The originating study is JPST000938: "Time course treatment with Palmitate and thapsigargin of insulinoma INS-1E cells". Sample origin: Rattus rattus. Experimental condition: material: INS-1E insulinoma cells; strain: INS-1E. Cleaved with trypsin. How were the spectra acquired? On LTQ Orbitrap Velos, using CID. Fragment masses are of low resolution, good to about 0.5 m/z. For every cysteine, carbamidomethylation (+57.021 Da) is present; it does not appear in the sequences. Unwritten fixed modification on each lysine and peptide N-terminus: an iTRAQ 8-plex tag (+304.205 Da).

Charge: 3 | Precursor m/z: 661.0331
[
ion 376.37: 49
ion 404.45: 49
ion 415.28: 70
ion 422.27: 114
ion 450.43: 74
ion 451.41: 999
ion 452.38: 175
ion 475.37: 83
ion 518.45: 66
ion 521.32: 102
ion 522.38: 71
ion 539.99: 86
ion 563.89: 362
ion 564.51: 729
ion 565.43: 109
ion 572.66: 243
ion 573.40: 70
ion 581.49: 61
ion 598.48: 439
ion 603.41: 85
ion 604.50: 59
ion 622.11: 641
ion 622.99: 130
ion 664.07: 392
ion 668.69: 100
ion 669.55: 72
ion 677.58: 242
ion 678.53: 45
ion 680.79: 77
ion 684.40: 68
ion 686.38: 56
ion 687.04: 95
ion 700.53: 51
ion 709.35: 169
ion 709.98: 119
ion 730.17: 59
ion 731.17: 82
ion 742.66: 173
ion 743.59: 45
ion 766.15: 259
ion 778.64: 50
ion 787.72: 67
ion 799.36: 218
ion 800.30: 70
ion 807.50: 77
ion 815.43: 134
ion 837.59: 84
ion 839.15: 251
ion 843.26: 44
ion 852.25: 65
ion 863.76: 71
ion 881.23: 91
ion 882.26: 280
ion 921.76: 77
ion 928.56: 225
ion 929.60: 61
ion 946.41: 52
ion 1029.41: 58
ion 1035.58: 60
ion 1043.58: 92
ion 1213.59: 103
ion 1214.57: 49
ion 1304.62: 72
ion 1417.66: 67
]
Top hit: FTDFIDTCLIK
Posterior probability: 99%
Modifications: only the fixed ones; Calculated monoisotopic mass: 1980.0852 Da; Precursor mass error: -3.9 ppm; Intensity explained: 40%; Cleavages seen: 7 of 10; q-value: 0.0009; Protein: Misshapen-like kinase 1 (Mink1, F1LP90); Order not shown by the fragments: F1-F4
Fragment matches: 451.41 [y1], 564.51 [y2], 563.89 [b7-18^2+], 766.15 [b10^2+], 677.58 [y3], 928.56 [b5], 709.35 [b9^2+], 815.43 [b4], 565.43 [y2 M+1], 1043.58 [b6], 837.59 [y4], 1304.62 [b8], 1417.66 [b9], 518.45 [y6-18^2+], 929.60 [b5 M+1], 700.53 [b9-18^2+], 678.53 [y3 M+1]